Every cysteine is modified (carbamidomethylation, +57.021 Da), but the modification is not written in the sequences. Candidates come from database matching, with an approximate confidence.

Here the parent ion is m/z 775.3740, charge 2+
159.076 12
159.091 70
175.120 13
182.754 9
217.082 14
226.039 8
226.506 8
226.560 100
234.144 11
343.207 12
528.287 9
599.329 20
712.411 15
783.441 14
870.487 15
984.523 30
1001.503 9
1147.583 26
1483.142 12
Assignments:
175.120 y(1) +R
343.207 y(3) +PA
528.287 y(5) +NA
599.329 y(6) +A
712.411 y(7) +L
783.441 y(8) +A
870.487 y(9) +S
984.523 y(10) +N
1147.583 y(11) +Y
217.082 b(2) +SE
159.076 SA internal
159.091 imm. W
Possible peptides: {"SEWYNSALANAPAR": "near certain, 99%"}
Modified residues: none | Monoisotopic mass: 1548.7321 Da | Backbone bonds with an ion: 10 of 13 | Protein: Enhancer of mRNA-decapping protein 4 WD40 repeat region domain-containing protein (FOMPIDRAFT_1026825, S8ESN7) | Neutral mass: 1548.733 Da | Stretches of unproven order: S1-E2, N10-A11, P12-A13

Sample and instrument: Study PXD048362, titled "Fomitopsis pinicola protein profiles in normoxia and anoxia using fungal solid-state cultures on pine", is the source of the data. Species sampled: Fomitopsis pinicola. Protease for the digest: trypsin. For these measurements the instrument was Orbitrap Exploris 480.